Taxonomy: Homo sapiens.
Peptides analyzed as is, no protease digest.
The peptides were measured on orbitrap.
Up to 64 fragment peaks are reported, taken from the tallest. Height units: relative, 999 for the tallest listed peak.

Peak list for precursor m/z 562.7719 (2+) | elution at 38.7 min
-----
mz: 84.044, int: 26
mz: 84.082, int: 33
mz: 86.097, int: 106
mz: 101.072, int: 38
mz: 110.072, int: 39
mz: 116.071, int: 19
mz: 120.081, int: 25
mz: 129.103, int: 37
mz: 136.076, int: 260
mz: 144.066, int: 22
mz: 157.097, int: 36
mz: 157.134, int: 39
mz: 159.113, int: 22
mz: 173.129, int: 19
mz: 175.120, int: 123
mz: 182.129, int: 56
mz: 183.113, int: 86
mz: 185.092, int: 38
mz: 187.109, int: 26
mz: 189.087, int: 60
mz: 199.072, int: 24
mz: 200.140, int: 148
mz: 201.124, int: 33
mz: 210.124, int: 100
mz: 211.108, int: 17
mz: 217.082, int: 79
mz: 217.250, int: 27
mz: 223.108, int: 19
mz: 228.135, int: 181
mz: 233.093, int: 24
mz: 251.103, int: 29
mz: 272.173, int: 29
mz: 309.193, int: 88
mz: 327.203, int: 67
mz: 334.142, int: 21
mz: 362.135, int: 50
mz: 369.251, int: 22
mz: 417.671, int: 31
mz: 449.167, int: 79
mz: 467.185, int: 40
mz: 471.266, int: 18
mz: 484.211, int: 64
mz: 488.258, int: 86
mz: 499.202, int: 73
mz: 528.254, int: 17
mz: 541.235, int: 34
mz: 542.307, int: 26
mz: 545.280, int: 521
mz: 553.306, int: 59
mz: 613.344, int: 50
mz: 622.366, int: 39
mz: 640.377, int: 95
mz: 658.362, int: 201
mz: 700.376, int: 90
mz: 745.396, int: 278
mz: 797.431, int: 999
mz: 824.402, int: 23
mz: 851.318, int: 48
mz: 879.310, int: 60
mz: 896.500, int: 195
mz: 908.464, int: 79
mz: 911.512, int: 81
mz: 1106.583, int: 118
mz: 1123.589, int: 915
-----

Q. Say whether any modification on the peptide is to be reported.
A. Nope.

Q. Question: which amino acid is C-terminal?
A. The residue is arginine (R).

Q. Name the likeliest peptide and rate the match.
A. DTYSLGGGGAAR (prob. 99%)

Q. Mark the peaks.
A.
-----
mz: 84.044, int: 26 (?)
mz: 84.082, int: 33 (?)
mz: 86.097, int: 106 (Imm-L/I)
mz: 101.072, int: 38 (?)
mz: 110.072, int: 39 (?)
mz: 116.071, int: 19 (?)
mz: 120.081, int: 25 (?)
mz: 129.103, int: 37 (?)
mz: 136.076, int: 260 (Imm-Y)
mz: 144.066, int: 22 (?)
mz: 157.097, int: 36 (?)
mz: 157.134, int: 39 (?)
mz: 159.113, int: 22 (?)
mz: 173.129, int: 19 (?)
mz: 175.120, int: 123 (y1)
mz: 182.129, int: 56 (?)
mz: 183.113, int: 86 (?)
mz: 185.092, int: 38 (?)
mz: 187.109, int: 26 (?)
mz: 189.087, int: 60 (a2)
mz: 199.072, int: 24 (b2-H2O)
mz: 200.140, int: 148 (?)
mz: 201.124, int: 33 (?)
mz: 210.124, int: 100 (?)
mz: 211.108, int: 17 (?)
mz: 217.082, int: 79 (b2)
mz: 217.250, int: 27 (?)
mz: 223.108, int: 19 (?)
mz: 228.135, int: 181 (?)
mz: 233.093, int: 24 (?)
mz: 251.103, int: 29 (?)
mz: 272.173, int: 29 (?)
mz: 309.193, int: 88 (?)
mz: 327.203, int: 67 (?)
mz: 334.142, int: 21 (?)
mz: 362.135, int: 50 (b3-H2O)
mz: 369.251, int: 22 (?)
mz: 417.671, int: 31 (?)
mz: 449.167, int: 79 (b4-H2O)
mz: 467.185, int: 40 (b4)
mz: 471.266, int: 18 (?)
mz: 484.211, int: 64 (?)
mz: 488.258, int: 86 (y6)
mz: 499.202, int: 73 (?)
mz: 528.254, int: 17 (y7-NH3)
mz: 541.235, int: 34 (?)
mz: 542.307, int: 26 (?)
mz: 545.280, int: 521 (y7)
mz: 553.306, int: 59 (?)
mz: 613.344, int: 50 (?)
mz: 622.366, int: 39 (?)
mz: 640.377, int: 95 (?)
mz: 658.362, int: 201 (y8)
mz: 700.376, int: 90 (?)
mz: 745.396, int: 278 (y9)
mz: 797.431, int: 999 (?)
mz: 824.402, int: 23 (?)
mz: 851.318, int: 48 (?)
mz: 879.310, int: 60 (?)
mz: 896.500, int: 195 (?)
mz: 908.464, int: 79 (y10)
mz: 911.512, int: 81 (?)
mz: 1106.583, int: 118 (?)
mz: 1123.589, int: 915 (?)
-----
Probably co-isolated: QVVPSAAQAPR (2+, m/z 562.32): b2 228.135, y2 272.173, b3 327.203, y4 471.266, y5 542.307, y6 613.344, y7 700.376, y8 797.431, y9 896.500